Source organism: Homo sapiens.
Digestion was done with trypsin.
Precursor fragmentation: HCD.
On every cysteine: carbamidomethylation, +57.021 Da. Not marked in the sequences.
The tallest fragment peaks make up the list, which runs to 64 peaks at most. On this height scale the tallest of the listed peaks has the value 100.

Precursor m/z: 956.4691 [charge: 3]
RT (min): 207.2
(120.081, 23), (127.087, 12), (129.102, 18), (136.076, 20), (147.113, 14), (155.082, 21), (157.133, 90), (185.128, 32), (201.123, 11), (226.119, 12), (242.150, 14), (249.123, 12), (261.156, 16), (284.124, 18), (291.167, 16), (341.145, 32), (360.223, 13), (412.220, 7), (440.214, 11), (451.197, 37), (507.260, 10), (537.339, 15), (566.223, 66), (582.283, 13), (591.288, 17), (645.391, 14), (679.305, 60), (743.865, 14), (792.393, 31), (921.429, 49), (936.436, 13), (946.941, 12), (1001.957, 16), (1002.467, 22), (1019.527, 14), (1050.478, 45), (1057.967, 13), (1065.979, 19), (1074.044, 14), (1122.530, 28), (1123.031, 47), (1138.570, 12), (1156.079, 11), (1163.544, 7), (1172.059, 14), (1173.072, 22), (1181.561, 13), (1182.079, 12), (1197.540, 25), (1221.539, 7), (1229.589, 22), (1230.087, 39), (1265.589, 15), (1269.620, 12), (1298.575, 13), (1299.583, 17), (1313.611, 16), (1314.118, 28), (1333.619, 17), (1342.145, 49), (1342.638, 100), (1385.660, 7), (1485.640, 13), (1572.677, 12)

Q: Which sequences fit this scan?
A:
  AIGPADVIQRQFSGETFEEIIDCSGK (prob. 99%)

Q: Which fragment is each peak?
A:
m/z 147.113: y1
m/z 291.167: y3
m/z 451.197: y4
m/z 566.223: y5
m/z 679.305: y6
m/z 792.393: y7
m/z 921.429: y8
m/z 1050.478: y9
m/z 1197.540: y10
m/z 1298.575: y11
m/z 1001.957: y17^2
m/z 1065.979: y18^2
m/z 1122.530: y19^2
m/z 1172.059: y20^2
m/z 1229.589: y21^2
m/z 1313.611: y23^2
m/z 1342.145: y24^2
m/z 185.128: b2
m/z 242.150: b3
m/z 129.102: y1-18
m/z 1163.544: y20-17^2
m/z 1333.619: y24-17^2
m/z 507.260: b6-18
m/z 157.133: a2
m/z 127.087: int(GP-28)
m/z 155.082: int(GP)
m/z 226.119: int(GPA)
m/z 249.123: int(TF)
m/z 284.124: int(PAD)
m/z 341.145: int(GPAD)
m/z 120.081: imm F
m/z 1002.467: y17^2 iso1
m/z 1123.031: y19^2 iso1
m/z 1230.087: y21^2 iso1
m/z 1299.583: y11 iso1
m/z 1314.118: y23^2 iso1
m/z 1342.638: y24^2 iso1